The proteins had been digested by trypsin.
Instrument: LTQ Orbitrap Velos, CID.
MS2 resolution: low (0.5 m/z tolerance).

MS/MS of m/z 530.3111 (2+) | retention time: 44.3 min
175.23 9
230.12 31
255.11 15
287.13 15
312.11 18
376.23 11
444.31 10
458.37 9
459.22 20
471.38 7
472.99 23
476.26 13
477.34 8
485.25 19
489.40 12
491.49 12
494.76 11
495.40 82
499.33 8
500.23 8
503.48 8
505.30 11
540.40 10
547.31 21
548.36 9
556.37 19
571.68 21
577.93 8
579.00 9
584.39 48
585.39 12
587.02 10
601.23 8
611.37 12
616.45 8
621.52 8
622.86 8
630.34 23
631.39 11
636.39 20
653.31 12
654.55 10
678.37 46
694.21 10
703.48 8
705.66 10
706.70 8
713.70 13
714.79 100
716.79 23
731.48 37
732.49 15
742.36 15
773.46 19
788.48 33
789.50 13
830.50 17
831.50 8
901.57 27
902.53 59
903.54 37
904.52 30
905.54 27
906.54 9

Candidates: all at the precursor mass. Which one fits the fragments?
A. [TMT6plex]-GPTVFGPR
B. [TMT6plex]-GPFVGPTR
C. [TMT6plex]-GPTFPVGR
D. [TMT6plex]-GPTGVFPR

Answer: A ([TMT6plex]-GPTVFGPR).

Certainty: very strong
Identified fragments:
* 175.23 = y1
* 476.26 = y4
* 773.46 = y7
* 287.13 = b1
* 485.25 = b3
* 584.39 = b4
* 731.48 = b5
* 788.48 = b6
* 459.22 = y4-NH3
* 703.48 = a5
* 585.39 = b4 isotope
* 732.49 = b5 isotope
* 789.50 = b6 isotope